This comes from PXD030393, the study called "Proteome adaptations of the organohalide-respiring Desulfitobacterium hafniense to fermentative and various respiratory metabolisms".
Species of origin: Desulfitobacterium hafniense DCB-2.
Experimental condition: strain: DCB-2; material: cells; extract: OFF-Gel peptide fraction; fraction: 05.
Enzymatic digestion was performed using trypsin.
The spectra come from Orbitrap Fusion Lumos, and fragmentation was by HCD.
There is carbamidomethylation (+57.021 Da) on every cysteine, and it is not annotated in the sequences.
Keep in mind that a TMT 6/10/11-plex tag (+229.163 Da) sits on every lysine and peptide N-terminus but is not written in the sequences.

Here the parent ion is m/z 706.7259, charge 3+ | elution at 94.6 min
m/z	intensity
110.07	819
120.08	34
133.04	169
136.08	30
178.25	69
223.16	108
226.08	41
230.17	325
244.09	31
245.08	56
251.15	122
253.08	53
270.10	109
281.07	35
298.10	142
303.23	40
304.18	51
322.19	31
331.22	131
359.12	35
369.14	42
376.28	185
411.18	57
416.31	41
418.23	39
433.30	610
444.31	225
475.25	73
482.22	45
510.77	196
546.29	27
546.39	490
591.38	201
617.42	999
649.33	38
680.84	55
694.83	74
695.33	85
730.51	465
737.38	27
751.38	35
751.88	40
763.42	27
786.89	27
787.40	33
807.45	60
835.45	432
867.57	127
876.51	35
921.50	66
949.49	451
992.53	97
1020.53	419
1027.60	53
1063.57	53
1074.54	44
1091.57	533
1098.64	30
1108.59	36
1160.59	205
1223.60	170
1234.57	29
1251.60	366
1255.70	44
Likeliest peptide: TLFDENAACHLALGK
Match confidence: near certain
Mods: only the fixed ones
Chemical formula: C88[13C]8H154N22[15N]2O27S
Theoretical neutral mass: 2117.1345 Da
Cleavages seen: 13 of 14
Precursor neutral mass: 2117.156 Da
Order taken from the database: D4-E5
Fragment assignments: imm(H) at 110.07, imm(F) at 120.08, imm(C(cam)) at 133.04, internal HL-CO at 223.16, internal EN-H2O at 226.08, whole tag at 230.17, internal EN at 244.09, internal DE at 245.08, internal HL at 251.15, internal CH-CO at 270.10, internal CH at 298.10, a1 at 303.23, internal HLA at 322.19, b1 at 331.22, internal DEN at 359.12, internal ACH at 369.14, y1 at 376.28, internal CHL at 411.18, a2 at 416.31, y2 at 433.30, b2 at 444.31, internal ACHL at 482.22, y3 at 546.39, b3 at 591.38, y4 at 617.42, b10(2+) at 694.83, b10(2+) 13C at 695.33, y5 at 730.51, b11(2+) at 751.38, b11(2+) 13C at 751.88, b12(2+) at 786.89, b12(2+) 13C at 787.40, a5 at 807.45, b5 at 835.45, y6 at 867.57, a6 at 921.50, b6 at 949.49, a7 at 992.53, b7 at 1020.53, y7 at 1027.60, a8 at 1063.57, b8-NH3 at 1074.54, b8 at 1091.57, y8 at 1098.64, a9 at 1223.60, b9-NH3 at 1234.57, b9 at 1251.60